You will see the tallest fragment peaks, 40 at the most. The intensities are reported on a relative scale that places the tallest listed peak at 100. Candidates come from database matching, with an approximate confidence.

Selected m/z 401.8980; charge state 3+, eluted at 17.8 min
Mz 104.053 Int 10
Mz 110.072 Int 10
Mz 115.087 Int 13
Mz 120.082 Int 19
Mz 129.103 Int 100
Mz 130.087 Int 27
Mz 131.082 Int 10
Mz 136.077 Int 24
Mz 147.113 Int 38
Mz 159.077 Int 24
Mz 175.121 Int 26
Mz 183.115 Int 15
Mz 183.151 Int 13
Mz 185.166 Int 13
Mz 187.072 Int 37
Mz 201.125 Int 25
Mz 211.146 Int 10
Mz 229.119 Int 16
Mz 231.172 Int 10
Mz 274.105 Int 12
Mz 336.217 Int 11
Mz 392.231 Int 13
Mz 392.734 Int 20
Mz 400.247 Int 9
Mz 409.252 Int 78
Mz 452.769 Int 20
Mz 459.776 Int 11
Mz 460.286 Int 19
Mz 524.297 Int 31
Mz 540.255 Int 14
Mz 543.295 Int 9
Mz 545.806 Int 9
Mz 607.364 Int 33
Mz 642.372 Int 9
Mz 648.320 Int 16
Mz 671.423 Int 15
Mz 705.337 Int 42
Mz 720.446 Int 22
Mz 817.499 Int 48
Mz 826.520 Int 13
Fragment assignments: y1 +K = 147.113, y2²⁺ +N = 131.082, y4 +KA = 460.286, y5 +F = 607.364, y6 +L = 720.446, y7 +P = 817.499, y7²⁺ = 409.252, y8²⁺ +S = 452.769, y10²⁺ +DA = 545.806, b2 +LD = 229.119, y1-H2O = 129.103, y1-NH3 = 130.087, a2 = 201.125, int. AS = 159.077, int. PL-CO = 183.151, int. DA = 187.072, int. PL = 211.146, int. DAS = 274.105, immonium F = 120.082
Top candidate: LDASPLFKANK (0.99)
Observed mass: 1202.672 Da
Order taken from the database: K8-A9

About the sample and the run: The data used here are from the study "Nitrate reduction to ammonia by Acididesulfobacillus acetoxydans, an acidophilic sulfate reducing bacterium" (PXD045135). Derived from Acididesulfobacillus acetoxydans. Recorded for this sample: strain: DSM 29876; material: cells; medium: anoxic basal medium with glycerol and yeast extract; time: mid-exponential phase; treatment: sulfate as electron acceptor (20 mM sulfate). The protease used was trypsin. Acquisition details: instrument Orbitrap Exploris 480, fragmentation HCD.